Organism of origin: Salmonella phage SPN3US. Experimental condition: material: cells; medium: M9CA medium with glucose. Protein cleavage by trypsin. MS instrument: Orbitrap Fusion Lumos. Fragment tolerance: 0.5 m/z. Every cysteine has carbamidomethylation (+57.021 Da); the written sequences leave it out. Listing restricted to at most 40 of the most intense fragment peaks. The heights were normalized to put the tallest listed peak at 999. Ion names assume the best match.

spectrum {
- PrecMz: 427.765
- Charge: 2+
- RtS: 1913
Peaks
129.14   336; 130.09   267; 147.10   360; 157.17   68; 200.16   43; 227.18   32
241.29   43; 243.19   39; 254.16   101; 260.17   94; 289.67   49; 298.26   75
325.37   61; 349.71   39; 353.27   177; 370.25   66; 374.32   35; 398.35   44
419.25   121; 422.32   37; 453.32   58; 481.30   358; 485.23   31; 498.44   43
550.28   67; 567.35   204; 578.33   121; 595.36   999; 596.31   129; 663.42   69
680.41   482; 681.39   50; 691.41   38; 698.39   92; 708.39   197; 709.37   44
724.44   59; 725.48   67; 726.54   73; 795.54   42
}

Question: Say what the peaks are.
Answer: 147.10 y1 | 260.17 y2 | 374.32 y3 | 698.39 y6 | 349.71 y6²⁺ | 254.16 b2 | 353.27 b3 | 481.30 b4 | 595.36 b5 | 708.39 b6 | 243.19 y2-NH3 | 485.23 y4-NH3 | 578.33 b5-NH3 | 691.41 b6-NH3 | 129.14 a1 | 325.37 a3 | 453.32 a4 | 567.35 a5 | 680.41 a6 or y6-H2O | 596.31 b5+i | 709.37 b6+i

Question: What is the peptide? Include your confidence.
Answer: RPVQNLK (prob. 0.99)

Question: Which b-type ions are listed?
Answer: b2, b3, b4, b5 and b6.